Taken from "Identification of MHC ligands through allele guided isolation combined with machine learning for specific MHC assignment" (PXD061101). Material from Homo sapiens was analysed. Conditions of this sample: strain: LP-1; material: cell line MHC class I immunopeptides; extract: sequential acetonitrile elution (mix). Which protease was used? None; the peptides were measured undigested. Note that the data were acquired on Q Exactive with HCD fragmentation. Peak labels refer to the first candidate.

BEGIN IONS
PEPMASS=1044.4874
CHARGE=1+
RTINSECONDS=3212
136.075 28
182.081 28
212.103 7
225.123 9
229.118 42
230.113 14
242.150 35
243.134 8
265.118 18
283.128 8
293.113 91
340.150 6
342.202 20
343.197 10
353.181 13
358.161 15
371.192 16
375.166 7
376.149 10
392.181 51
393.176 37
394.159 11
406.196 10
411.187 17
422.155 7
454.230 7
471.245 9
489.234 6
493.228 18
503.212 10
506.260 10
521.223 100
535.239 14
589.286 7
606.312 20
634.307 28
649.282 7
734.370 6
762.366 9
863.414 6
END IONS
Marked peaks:
ion	m/z
y1	182.081
y2	283.128
y3	411.187
b2	293.113
b3	392.181
b4	521.223
b5	634.307
b6	762.366
b7	863.414
y3-H2O	393.176
y4-H2O	506.260
y6-H2O	734.370
b4-H2O	503.212
a2	265.118
a4	493.228
a5	606.312
internal QT-H2O	212.103
internal EI-H2O	225.123
internal EV	229.118
internal QT	230.113
internal IQ	242.150
internal EI	243.134
internal EVE-H2O	340.150
internal VEI	342.202
internal IQT	343.197
internal EIQ-H2O	353.181
internal EVE	358.161
internal EIQ	371.192
internal EVEI	471.245
immonium Y	136.075
Peptide: YEVEIQTY - 99%
Modifications: none; Intensity explained: 89%; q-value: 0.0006; Source protein: Centromere protein F (CENPF, P49454); Measured neutral mass: 1043.480 Da; Stretches of unproven order: Y1-E2